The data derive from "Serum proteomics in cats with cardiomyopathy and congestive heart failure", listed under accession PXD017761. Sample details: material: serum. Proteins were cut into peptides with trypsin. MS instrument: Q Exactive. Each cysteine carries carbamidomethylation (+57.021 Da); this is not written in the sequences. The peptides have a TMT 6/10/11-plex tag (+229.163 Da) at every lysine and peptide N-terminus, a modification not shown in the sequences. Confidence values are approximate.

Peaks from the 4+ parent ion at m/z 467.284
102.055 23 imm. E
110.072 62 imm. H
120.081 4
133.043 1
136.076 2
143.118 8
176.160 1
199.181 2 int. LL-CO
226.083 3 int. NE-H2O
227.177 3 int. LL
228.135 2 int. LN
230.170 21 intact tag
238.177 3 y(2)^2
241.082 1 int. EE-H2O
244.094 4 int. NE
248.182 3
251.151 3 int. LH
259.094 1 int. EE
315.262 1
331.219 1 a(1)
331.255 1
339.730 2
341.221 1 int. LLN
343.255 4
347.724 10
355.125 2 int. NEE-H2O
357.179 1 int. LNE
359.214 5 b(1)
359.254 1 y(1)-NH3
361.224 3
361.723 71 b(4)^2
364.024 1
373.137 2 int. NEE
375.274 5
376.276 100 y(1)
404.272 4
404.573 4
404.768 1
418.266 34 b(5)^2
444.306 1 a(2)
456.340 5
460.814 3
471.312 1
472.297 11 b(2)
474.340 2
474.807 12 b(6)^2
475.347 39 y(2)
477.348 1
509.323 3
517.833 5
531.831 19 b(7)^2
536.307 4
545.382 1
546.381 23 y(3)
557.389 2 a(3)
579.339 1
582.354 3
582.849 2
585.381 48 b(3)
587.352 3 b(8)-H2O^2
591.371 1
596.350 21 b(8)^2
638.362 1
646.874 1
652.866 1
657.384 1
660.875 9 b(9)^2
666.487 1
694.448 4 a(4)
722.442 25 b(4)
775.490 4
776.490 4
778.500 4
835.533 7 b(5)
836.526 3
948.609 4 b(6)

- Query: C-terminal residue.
  That is lysine (K).

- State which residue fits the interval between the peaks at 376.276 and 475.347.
  It works out to 99.071, which fits valine (V) (residue mass 99.068).

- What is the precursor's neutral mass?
  With 1.00728 as the proton mass, (m/z − 1.00728) × 4 = 1865.107 Da.

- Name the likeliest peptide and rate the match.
  ELLHLLNEEAVK (near certain)

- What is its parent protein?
  Alpha-2-macroglobulin (A2M, A0ABI7YCN6), residues 1155 to 1166.

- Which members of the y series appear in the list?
  y1, y2 and y3.